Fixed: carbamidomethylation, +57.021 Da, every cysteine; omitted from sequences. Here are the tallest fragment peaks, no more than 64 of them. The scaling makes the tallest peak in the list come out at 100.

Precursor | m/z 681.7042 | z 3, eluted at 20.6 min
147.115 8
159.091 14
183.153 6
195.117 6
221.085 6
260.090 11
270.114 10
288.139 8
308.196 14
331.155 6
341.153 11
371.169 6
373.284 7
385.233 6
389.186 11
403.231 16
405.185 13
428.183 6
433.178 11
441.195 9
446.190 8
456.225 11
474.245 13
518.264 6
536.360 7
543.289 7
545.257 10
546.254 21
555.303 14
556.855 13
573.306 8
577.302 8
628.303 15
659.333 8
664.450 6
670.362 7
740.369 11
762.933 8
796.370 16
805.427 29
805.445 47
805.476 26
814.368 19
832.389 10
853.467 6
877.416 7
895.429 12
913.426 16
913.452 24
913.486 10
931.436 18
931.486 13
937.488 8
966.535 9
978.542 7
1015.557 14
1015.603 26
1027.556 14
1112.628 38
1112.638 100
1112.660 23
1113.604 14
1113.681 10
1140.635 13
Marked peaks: [(147.115, "y1"), (159.091, "Imm-W"), (260.090, "b3"), (308.196, "int. PPI"), (341.153, "b4-18"), (373.284, "y3"), (403.231, "y7^2"), (428.183, "b5-18"), (446.190, "b5"), (545.257, "b6"), (577.302, "int. PPIPGD"), (628.303, "b7-18"), (805.445, "y7"), (814.368, "b8-18"), (832.389, "b8"), (913.452, "b9-18"), (931.436, "b9"), (1015.603, "y9"), (1112.638, "y10")]
First choice: DGSVSVTWVPPIPGDYILK (good)
Formula: C96H147N21O28 | Calculated mass: 2042.0724 Da | Explained intensity: 42% | Cleavages seen: 9 of 18 | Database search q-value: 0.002 | Measured neutral mass: 2042.091 Da | Order not fixed by the main ion series: D1-S3, V4-S5, T7-W8, P11-I12, P13-Y16

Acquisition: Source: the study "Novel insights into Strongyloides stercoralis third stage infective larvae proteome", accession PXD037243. Organism: Strongyloides stercoralis. Recorded for this sample: material: infective third-stage larvae (iL3); time: 3 days agar plate culture; extract: RapiGest SF in TEAB lysate, tryptic digest. Enzyme used for proteolysis: trypsin. Data acquired on TripleTOF 5600.